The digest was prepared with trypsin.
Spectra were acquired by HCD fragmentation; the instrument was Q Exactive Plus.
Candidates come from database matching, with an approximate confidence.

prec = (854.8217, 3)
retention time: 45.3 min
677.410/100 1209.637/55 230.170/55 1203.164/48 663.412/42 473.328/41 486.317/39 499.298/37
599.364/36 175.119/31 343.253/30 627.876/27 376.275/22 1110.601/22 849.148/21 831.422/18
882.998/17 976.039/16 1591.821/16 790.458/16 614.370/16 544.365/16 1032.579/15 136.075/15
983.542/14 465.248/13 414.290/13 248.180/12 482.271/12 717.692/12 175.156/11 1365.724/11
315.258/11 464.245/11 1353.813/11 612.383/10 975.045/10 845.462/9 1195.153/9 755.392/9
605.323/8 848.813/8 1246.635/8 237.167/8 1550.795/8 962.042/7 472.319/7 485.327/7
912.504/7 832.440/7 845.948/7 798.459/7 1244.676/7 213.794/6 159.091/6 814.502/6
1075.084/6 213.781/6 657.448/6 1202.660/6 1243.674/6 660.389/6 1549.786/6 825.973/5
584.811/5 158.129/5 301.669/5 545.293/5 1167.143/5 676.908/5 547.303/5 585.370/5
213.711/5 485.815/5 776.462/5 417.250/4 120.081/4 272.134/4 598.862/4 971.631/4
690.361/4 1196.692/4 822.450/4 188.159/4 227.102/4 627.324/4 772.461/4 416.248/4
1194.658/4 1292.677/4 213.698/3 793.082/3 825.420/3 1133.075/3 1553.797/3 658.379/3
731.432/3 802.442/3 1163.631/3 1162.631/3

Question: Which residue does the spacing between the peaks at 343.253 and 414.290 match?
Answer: The gap is 71.037, which matches alanine (A), residue mass 71.037.

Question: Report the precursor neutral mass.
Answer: Multiplying (m/z − 1.00728) by 3 gives a neutral mass of 2561.443 Da.

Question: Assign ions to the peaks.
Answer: 677.41: b9++, 1209.64: y10, 230.17: cleaved tag, 486.32: b5++, 499.30: y4, 599.36: b7++, 175.12: y1, 343.25: b1, 627.88: b8++, 1110.60: y18++, 849.15: prec-NH3+++, 883.00: b13++, 976.04: b14++, 1591.82: y14, 790.46: b11++, 614.37: b4, 1032.58: b15++, 983.54: y8, 414.29: b2, 482.27: y4-NH3, 1365.72: y12, 315.26: a1, 1353.81: b9, 612.38: y5, 975.05: y15++, 1195.15: b18++ M+1, 605.32: y10++, 848.81: prec-H2O+++, 485.33: b3, 912.50: y7, 798.46: y6, 159.09: immonium W, 1075.08: y17++, 825.97: b12++, 272.13: y2-NH3, 971.63: b5, 227.10: internal PE, 1194.66: b18++

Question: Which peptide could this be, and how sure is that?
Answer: [+229.1629]-IAAEK[+229.1629]PEGVPEANWLPINR
Probability: 99%